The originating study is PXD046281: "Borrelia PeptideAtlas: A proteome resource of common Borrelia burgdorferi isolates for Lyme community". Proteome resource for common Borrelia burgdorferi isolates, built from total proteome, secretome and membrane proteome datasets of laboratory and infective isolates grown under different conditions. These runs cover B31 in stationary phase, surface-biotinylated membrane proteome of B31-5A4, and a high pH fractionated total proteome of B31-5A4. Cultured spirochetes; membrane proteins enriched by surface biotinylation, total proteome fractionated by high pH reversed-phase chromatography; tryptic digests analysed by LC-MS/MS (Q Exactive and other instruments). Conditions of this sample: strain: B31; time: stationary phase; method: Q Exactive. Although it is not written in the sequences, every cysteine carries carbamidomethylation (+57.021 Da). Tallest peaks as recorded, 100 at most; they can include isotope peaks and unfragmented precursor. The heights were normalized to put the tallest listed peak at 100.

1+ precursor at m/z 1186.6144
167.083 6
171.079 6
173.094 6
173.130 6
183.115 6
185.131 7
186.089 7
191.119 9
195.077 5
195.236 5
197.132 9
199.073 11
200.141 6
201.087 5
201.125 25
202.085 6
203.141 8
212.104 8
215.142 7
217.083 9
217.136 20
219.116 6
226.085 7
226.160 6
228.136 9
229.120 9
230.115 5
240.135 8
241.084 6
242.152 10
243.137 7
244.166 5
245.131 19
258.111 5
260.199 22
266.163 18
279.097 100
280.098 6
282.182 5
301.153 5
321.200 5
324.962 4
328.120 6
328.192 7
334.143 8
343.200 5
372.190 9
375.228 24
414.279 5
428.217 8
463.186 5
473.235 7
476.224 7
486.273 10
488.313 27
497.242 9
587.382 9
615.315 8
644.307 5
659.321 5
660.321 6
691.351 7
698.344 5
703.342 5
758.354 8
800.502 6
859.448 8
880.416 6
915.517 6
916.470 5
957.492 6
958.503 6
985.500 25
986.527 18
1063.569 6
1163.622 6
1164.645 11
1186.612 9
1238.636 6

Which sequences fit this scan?
DYYEKIN(deam)KI (99%)

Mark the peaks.
260.20 y2
375.23 y3
488.31 y4
279.10 b2
1186.61 p
280.10 b2 M+1

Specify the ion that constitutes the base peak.
Ion: b2. m/z: 279.097. Corresponds to the first 2 residues (DY), charge 1+.

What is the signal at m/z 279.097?
What appears at m/z 279.097 is b2, namely the first 2 residues (DY), charge 1+.